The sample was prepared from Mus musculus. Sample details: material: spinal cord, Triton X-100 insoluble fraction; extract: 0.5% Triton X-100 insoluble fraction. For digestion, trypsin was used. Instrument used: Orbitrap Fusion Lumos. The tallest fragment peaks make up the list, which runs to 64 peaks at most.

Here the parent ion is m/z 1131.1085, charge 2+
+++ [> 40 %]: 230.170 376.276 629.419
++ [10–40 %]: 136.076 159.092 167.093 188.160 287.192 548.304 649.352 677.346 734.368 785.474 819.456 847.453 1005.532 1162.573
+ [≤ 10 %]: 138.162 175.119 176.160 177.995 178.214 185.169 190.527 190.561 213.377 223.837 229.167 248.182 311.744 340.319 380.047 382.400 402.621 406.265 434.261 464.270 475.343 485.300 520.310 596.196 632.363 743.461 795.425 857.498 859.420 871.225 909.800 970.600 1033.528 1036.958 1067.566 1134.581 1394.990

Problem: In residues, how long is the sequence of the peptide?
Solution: Residues: 16.

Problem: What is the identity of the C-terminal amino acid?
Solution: The residue is lysine (K).

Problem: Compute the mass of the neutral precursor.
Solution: In daltons, 2260.202, from (m/z − 1.00728) × 2.

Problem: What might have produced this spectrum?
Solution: [TMT6plex]-GFNEGLWEIENNPGVK[TMT6plex]
Probability: 99%

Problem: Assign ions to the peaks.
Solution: 230.170 is tag ion, 629.419 is y4, 376.276 is y1, 734.368 is b5, 847.453 is b6, 1162.573 is b8, 159.092 is immonium W, 819.456 is a6, 548.304 is b3, 677.346 is b4, 287.192 is b1, 1005.532 is a7, 649.352 is a4, 406.265 is a2, 1033.528 is b7, 434.261 is b2, 1134.581 is a8, 475.343 is y2, 857.498 is y6, 743.461 is y5, 520.310 is a3

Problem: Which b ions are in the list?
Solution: b1, b2, b3, b4, b5, b6, b7 and b8.